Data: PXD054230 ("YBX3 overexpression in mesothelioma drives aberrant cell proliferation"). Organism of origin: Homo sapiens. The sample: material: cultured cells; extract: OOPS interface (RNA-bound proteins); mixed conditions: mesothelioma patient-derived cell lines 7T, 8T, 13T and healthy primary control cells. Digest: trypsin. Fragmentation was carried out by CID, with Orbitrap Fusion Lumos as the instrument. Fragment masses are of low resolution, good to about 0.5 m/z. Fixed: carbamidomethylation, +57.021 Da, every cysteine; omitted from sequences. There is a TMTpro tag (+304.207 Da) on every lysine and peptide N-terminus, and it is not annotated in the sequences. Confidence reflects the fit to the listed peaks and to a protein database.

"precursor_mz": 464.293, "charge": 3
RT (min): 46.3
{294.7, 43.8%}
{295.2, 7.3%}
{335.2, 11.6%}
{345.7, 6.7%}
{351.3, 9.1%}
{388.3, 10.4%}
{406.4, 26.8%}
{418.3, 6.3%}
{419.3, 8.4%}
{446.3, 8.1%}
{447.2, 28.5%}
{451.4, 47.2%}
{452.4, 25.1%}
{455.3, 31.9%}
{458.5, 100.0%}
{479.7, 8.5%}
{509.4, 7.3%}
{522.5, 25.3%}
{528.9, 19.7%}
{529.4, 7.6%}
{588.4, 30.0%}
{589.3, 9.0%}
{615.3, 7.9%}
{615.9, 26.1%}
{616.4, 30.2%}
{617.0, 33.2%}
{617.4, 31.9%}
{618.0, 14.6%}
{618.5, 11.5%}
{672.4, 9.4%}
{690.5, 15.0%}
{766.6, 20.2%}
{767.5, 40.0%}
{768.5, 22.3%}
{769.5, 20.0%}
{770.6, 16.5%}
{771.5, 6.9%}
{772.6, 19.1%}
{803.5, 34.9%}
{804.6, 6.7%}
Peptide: QVGTLHK (99%)
Modifications: only the fixed ones
Molecular formula: C50[13C]14H109N13[15N]4O16
Intensity explained: 37%
Bond coverage: 4 of 6
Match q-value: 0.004
From protein: Epithelial splicing regulatory protein 2 (ESRP2, Q9H6T0)
Position in protein: 66-72
Organism: Homo sapiens
Measured neutral mass: 1389.857 Da
Stretches of unproven order: V2-T4
Peak annotations:
458.5: parent-18^3
451.4: y1
294.7: y2^2
803.5: b5
588.4: y2
690.5: b4
672.4: b4-18
351.3: y3^2
479.7: y6^2
345.7: b4^2
804.6: b5 M+1